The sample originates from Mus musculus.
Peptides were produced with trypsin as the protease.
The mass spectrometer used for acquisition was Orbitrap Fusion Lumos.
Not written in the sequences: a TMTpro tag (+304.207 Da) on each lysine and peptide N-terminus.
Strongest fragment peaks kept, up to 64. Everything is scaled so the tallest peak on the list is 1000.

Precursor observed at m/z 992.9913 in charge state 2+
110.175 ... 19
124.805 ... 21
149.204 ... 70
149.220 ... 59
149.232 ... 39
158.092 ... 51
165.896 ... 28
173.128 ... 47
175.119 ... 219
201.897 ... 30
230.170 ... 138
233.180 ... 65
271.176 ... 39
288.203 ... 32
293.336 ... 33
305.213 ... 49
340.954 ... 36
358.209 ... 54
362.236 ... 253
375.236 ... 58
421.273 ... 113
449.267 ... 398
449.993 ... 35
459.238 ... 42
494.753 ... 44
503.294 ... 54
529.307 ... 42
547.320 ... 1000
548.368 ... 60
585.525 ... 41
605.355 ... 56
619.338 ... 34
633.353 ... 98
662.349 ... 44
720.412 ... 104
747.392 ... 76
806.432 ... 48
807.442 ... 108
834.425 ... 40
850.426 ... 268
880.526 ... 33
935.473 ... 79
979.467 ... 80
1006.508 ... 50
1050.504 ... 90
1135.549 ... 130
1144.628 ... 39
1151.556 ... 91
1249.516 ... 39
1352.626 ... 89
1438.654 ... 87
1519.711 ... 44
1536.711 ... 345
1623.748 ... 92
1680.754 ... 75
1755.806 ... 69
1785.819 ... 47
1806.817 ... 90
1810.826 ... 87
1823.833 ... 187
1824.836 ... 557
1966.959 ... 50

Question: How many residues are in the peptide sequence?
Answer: The peptide has 18 residues.

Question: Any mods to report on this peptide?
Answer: No, there is none to report.

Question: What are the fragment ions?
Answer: 175.119 y1 +R, 288.203 y2 +I, 375.236 y3 +S, 547.320 y5 +TA, 662.349 y6 +D, 850.426 y8 +TS, 979.467 y9 +E, 1050.504 y10 +A, 1151.556 y11 +T, 1352.626 y14 +GGS, 1536.711 y16 +PS, 1623.748 y17 +S, 362.236 b1 +G, 449.267 b2 +S, 633.353 b4 +PS, 747.392 b6 +GG, 834.425 b7 +S, 935.473 b8 +T, 1006.508 b9 +A, 1135.549 b10 +E, 1438.654 b13 +TSD, 158.092 y1-NH3, 271.176 y2-NH3, 358.209 y3-NH3, 529.307 y5-H2O, 421.273 a2, 605.355 a4, 806.432 a7, 305.213 tag ion

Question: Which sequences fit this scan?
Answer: GSPSGGSTAETSDTASIR [very strong, 99%]

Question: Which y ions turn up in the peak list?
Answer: y1, y2, y3, y5, y6, y8, y9, y10, y11, y14, y16 and y17.

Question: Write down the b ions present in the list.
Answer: b1, b2, b4, b6, b7, b8, b9, b10 and b13.

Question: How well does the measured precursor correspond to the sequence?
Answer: The error is +0.5 ppm, given a calculated m/z of 992.9908.